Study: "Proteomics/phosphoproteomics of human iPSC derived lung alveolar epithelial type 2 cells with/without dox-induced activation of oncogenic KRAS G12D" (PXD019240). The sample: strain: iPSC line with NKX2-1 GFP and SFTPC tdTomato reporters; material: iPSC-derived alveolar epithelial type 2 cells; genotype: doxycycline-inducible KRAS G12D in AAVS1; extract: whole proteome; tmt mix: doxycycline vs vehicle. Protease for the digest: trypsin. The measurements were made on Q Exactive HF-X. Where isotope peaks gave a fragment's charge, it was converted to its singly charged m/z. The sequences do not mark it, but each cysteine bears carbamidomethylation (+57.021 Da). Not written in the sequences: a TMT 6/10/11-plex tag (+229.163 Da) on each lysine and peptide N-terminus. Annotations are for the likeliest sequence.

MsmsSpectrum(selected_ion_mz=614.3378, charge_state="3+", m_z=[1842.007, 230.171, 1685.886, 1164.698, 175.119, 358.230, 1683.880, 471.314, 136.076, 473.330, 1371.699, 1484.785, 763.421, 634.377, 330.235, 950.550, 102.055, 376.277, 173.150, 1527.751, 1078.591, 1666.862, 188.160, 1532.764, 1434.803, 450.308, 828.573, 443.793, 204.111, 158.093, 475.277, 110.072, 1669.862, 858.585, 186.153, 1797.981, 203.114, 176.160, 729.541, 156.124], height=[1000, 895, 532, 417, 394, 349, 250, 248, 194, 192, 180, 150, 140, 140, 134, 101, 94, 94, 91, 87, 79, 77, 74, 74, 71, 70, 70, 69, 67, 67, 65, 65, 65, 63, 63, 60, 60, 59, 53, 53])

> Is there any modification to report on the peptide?
Nope.

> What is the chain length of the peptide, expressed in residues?
11 amino acid residues.

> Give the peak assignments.
175.119 is y1+ +R | 204.111 is y3++ +TM | 475.277 is y6++ +ANK | 1078.591 is y7+ +E | 358.230 is b1+ +Q | 471.314 is b2+ +I | 634.377 is b3+ +Y | 763.421 is b4+ +E | 1434.803 is b8+ | 158.093 is y1-NH3+ | 330.235 is a1+ | 102.055 is Imm-E | 136.076 is Imm-Y | 230.171 is tag ion

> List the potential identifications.
QIYEEANKTMR (almost certain, 99%)

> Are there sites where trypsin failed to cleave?
1, located after K8.